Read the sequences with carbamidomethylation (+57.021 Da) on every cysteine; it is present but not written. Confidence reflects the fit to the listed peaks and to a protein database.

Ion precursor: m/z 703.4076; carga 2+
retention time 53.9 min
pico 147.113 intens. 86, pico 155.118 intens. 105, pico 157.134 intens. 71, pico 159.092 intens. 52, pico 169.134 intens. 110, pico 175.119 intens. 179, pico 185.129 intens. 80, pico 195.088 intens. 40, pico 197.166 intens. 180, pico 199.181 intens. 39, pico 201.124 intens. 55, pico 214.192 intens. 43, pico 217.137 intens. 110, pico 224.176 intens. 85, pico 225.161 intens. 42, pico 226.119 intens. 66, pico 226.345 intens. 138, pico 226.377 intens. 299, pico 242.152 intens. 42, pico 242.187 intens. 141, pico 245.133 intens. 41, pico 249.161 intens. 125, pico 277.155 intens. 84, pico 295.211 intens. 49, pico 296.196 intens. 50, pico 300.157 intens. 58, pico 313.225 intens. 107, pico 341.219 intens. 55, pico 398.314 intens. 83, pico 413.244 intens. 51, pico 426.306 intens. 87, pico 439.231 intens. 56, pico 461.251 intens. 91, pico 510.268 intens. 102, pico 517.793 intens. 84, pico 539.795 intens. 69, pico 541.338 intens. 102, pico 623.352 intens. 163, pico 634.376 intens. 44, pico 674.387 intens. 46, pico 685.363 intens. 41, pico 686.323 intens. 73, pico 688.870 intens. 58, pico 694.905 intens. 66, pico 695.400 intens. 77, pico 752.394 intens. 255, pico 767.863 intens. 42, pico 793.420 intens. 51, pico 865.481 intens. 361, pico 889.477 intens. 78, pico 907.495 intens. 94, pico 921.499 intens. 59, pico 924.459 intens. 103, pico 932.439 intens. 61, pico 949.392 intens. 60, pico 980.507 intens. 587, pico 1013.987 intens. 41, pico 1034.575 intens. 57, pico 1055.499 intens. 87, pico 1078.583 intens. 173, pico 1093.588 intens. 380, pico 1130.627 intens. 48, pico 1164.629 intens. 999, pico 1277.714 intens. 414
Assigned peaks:
157.134 → int(LA-CO)
175.119 → y1
185.129 → int(LA)
214.192 → a2
224.176 → b2-H2O
225.161 → b2-NH3
242.187 → b2
295.211 → b3-H2O
296.196 → b3-NH3
300.157 → int(ALD)
313.225 → b3
398.314 → a4
413.244 → int(LALD)
426.306 → b4
439.231 → y3
510.268 → y4
541.338 → b5
623.352 → y5
752.394 → y6
865.481 → y7
980.507 → y8
1093.588 → y9
1164.629 → y10
1277.714 → y11
Sequences that fit:
1. KLALDIEIATYR, 50%
2. KLALDLEIATYR, 50%
Precursor neutral mass: 1404.801 Da

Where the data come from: The sample was prepared from Homo sapiens. Sample details: strain: MCF7; material: cells; extract: pan-14-3-3 immunoprecipitation. Digestion was done with trypsin. The mass spectrometer used was Orbitrap Exploris 480, with HCD as the fragmentation method.